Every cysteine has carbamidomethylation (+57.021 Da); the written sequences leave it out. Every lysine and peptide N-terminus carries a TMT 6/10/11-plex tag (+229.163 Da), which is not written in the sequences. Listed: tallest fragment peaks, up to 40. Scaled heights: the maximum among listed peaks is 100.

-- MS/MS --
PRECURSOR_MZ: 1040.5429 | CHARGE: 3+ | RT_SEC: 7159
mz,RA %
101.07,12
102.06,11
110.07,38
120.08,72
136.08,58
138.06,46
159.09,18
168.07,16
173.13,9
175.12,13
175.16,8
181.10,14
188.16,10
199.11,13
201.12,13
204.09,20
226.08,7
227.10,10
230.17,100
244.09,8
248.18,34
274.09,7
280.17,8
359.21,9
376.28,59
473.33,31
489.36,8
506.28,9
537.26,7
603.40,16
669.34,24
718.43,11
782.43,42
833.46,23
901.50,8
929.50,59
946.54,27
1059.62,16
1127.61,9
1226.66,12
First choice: EFYLFPTVFDENESLLLDDNIK
Certainty: near certain, 99%
Modifications: only the fixed ones
Monoisotopic mass: 3118.6156 Da
Error: -2.8 ppm
Bonds covered: 14 of 21
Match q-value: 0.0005
Source protein: ferroxidase (CP, A0A3Q1NJB1)
Protein positions: 572-593
Protein's organism: Bos taurus
Stretches of unproven order: P6-T7, F9-L15
Peak annotations: 102.06 -> imm(E), 120.08 -> imm(F), 136.08 -> imm(Y), 173.13 -> int. TV-28, 181.10 -> int. PT-18, 199.11 -> int. PT, 201.12 -> int. TV, 226.08 -> int. EN-18, 230.17 -> tag ion, 244.09 -> int. EN, 359.21 -> b1, 376.28 -> y1, 489.36 -> y2, 506.28 -> b2, 603.40 -> y3, 669.34 -> b3, 718.43 -> y4, 782.43 -> b4, 833.46 -> y5, 901.50 -> a5, 929.50 -> b5, 946.54 -> y6, 1059.62 -> y7, 1127.61 -> b7, 1226.66 -> b8

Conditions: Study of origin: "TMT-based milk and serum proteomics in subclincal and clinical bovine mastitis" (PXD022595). The origin of the sample is Bos taurus. Recorded for this sample: material: serum. Peptides were produced with trypsin as the protease. The mass spectrometer used for acquisition was Q Exactive.